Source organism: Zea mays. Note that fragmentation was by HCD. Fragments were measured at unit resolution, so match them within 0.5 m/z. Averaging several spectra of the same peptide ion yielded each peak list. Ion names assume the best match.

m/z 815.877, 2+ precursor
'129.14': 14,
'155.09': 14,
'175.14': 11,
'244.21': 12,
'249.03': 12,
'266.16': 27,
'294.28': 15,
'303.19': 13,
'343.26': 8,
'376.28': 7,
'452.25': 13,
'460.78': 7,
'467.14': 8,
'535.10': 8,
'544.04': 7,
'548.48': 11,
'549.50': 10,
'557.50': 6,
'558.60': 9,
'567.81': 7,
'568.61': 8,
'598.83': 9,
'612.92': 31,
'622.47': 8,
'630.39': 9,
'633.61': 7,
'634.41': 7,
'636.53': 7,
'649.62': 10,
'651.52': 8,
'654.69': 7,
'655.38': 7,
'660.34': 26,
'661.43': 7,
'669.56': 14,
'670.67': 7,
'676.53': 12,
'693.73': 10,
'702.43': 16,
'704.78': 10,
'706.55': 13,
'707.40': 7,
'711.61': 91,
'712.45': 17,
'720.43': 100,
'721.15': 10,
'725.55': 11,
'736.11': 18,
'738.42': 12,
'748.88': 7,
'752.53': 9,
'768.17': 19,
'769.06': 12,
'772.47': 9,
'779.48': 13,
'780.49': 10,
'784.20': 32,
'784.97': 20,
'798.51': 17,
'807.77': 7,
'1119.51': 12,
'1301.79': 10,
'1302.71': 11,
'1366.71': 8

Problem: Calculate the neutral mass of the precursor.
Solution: The m/z less the proton mass (1.00728), all multiplied by 2, is 1629.739 Da.

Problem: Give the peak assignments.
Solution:
294.28: y2 +M[Oxidation]K
535.10: y4 +QI
266.16: b2 +HQ
452.25: b4 +AD
725.55: b6 +IC[Carbamidomethyl]
612.92: b10++
669.56: b11++ +I
129.14: y1-H2O
249.03: b2-NH3

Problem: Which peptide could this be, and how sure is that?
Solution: HQADIC[Carbamidomethyl]HAYQIM[Oxidation]K
Confidence: almost certain

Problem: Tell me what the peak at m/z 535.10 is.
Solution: m/z 535.10 is assigned as y4, that is, the last 4 residues (QIMK), charge 1+.

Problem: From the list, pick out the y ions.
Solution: y2 and y4.